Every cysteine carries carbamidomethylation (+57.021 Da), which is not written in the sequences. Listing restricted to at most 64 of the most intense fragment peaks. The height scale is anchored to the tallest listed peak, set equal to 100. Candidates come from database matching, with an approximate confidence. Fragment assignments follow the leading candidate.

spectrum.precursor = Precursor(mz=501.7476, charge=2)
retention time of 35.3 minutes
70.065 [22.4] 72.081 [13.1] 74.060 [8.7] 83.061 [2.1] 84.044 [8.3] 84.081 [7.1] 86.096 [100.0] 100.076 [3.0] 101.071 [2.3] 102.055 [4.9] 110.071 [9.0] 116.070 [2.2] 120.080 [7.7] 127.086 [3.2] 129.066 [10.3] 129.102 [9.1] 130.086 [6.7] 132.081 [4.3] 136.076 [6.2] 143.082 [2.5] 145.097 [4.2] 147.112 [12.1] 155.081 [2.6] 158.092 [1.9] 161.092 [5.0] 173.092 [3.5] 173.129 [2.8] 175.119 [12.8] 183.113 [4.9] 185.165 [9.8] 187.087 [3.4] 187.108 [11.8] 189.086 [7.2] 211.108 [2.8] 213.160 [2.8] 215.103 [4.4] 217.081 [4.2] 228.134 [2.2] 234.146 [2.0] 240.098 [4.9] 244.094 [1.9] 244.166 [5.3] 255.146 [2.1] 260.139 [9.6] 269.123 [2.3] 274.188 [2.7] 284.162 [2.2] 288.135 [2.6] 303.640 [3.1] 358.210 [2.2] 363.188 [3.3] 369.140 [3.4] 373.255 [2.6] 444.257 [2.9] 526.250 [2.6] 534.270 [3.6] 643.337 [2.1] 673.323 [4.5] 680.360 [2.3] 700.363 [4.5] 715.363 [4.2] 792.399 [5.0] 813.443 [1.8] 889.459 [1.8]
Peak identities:
ion	m/z
y1	147.112
y2	244.166
y3	358.210
y6	715.363
b2	288.135
y1-H2O	129.102
y1-NH3	130.086
a1	74.060
a2	260.139
imm(P)	70.065
imm(V)	72.081
imm(E-H2O)	84.044
imm(K-NH3)	84.081
imm(E)	102.055
Sequence: TWEVENPK
Conf.: secure, 98%
Alternative assignments: none
Calculated mass: 1001.4818 Da
Cleavages seen: 4 of 7
Observed mass: 1001.481 Da
Order not fixed by the main ion series: T1-W2, E3-E5

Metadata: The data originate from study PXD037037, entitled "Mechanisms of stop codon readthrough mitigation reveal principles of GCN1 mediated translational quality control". The study's record names Caenorhabditis elegans and Homo sapiens. Digestion protease: trypsin. Acquired on Q Exactive HF with HCD.